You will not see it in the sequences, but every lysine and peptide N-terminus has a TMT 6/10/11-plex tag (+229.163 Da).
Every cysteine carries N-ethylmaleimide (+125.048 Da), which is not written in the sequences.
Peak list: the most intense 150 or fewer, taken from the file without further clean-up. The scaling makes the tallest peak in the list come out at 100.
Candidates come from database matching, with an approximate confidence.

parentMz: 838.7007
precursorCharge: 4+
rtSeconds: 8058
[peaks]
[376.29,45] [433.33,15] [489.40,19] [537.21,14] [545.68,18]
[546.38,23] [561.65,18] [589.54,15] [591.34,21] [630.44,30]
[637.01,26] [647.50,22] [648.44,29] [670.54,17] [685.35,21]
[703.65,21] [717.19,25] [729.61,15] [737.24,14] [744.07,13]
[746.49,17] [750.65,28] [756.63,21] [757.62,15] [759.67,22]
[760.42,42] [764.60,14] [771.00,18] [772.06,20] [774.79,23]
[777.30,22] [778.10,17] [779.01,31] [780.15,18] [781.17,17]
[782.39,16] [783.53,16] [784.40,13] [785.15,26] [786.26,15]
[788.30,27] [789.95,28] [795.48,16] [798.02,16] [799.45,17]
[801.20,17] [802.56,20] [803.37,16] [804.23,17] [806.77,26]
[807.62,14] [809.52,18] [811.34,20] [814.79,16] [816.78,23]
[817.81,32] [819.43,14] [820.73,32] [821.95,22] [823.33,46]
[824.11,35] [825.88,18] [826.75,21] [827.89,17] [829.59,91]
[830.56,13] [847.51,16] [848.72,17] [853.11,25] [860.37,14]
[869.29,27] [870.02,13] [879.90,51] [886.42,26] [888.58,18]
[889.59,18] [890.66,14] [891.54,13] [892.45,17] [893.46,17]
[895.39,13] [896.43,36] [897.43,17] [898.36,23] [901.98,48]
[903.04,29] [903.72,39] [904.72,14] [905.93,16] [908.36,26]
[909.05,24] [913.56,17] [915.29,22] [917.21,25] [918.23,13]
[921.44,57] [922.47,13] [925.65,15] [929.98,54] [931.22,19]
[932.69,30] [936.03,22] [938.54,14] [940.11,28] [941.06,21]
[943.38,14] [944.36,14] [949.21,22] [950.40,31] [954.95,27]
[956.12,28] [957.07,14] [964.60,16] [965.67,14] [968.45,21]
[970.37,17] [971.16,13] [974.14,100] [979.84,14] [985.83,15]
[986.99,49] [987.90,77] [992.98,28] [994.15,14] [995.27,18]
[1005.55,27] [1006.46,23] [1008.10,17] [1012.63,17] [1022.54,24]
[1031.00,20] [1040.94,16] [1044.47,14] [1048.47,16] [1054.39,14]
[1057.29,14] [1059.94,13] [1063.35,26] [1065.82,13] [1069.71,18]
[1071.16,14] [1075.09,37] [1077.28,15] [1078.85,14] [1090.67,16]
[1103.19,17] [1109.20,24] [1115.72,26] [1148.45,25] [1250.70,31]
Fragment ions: y1 = 376.29 | y2 = 433.33 | y4 = 591.34 | y5 = 648.44 | y6 = 795.48 | y15²⁺ = 974.14 | b5 = 760.42 | b8 = 1090.67 | b15²⁺ = 896.43 | b16²⁺ = 1075.09 | b19²⁺ = 1250.70
ID: VGWSTMQASLDLGTDKFGFGFGGTGK [99%]
PTMs: only the fixed ones
Explained intensity: 11%
Cleavages seen: 11 of 25
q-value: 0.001
Protein match: ATP-dependent RNA helicase DDX1 (Ddx1, Q91VR5)
Position in protein: 147-172
Protein's organism: Mus musculus
Neutral mass: 3350.774 Da

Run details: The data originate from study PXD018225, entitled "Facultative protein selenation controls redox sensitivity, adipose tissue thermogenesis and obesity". The sample derives from Mus musculus. Digestion: trypsin. Note that the data were acquired on LTQ Orbitrap Velos with CID fragmentation. Low-resolution MS/MS; allow 0.5 m/z on fragment masses.